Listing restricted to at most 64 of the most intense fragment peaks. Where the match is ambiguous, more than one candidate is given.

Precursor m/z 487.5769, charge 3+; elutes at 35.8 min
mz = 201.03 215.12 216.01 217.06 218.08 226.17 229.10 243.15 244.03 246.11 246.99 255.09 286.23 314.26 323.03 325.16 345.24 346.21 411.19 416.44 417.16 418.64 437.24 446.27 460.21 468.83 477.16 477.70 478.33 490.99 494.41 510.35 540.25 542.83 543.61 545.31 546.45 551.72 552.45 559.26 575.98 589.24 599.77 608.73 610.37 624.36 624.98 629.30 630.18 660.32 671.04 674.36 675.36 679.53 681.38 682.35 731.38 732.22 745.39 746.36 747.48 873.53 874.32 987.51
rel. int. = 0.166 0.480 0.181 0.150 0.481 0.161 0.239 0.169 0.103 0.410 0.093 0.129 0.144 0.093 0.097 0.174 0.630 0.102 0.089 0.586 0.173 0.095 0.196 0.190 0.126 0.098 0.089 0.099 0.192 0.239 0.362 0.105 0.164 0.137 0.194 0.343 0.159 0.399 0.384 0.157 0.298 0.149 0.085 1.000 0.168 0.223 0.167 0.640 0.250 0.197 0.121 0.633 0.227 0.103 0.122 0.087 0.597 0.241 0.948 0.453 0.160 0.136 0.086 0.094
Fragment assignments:
416.44	y4
545.31	y5
674.36	y6
745.39	y7
873.53	y8
437.24	y8^2
987.51	y9
494.41	y9^2
218.08	a2
229.10	b2-NH3 or y2-NH3
246.11	b2 or y2
542.83	b10-H2O^2 or y10-H2O^2
551.72	b10^2 or y10^2
608.73	y11^2 or b11^2
546.45	y5 M+1
675.36	y6 M+1
746.36	y7 M+1
Leading candidate: NMLDNKAEEGIAR 99%
Modifications: none; Elemental formula: C59H101N19O22S; Calculated mass: 1459.7089 Da; Precursor error: -0.0 ppm; Backbone bonds with an ion: 6 of 12; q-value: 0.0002; Stretches of unproven order: N1-D4, G10-R13

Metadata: The specimen is from Arabidopsis thaliana. Recorded for this sample: genotype: DCS6 overexpression (YFP tag); treatment: immunoprecipitation bait DCS6 (YFP tag). The proteins underwent trypsin digestion. Spectra were acquired by HCD fragmentation; the instrument was Orbitrap Fusion. Fragment m/z values are accurate only to about 0.5.